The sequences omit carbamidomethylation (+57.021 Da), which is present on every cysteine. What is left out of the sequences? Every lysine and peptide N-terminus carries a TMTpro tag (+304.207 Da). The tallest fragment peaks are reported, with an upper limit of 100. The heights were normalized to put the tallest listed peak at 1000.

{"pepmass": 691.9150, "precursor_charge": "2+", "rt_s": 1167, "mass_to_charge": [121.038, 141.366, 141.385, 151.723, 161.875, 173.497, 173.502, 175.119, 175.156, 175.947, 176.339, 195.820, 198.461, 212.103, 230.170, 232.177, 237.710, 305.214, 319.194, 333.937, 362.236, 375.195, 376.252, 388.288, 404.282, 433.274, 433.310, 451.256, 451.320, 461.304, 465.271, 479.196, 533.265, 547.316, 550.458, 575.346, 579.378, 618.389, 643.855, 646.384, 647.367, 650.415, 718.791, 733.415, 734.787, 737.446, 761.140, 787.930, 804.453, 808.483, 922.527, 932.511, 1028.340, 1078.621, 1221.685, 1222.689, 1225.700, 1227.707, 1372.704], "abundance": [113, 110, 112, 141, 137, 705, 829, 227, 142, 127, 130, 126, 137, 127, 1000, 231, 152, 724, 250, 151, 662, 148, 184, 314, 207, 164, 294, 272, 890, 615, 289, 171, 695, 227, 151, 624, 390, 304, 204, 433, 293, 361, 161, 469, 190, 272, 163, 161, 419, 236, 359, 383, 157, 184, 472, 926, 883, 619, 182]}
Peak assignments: y1 +K 451.32; y2 +Q 579.38; y3 +A 650.42; y4 +S 737.45; y5 +A 808.48; y6 +N 922.53; b1 +G 362.24; b2 +V 461.30; b3 +N 575.35; b4 +A 646.38; b5 +S 733.42; b6 +A 804.45; b7 +Q 932.51; a2 433.31; a4 618.39; whole tag 305.21
Interpretation: GVNASAQK, high
Modified residues: only the fixed ones
Formula: C47[13C]14H105N13[15N]4O18
Precursor mass error: -1.5 ppm
Explained intensity: 38%
Cleavages seen: 7 of 7
Protein: Spectrin beta chain (Sptbn1, A6JQC5)
Protein positions: 586-593
Order taken from the database: none

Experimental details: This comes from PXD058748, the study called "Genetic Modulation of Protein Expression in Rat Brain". The sample comes from Rattus norvegicus. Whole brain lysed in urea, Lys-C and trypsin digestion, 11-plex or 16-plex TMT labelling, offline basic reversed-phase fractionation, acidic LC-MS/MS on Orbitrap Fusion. Recorded for this sample: material: whole brain. Protein digestion was performed with trypsin. Mass spectrometer: Orbitrap Fusion. Fragmentation method: HCD.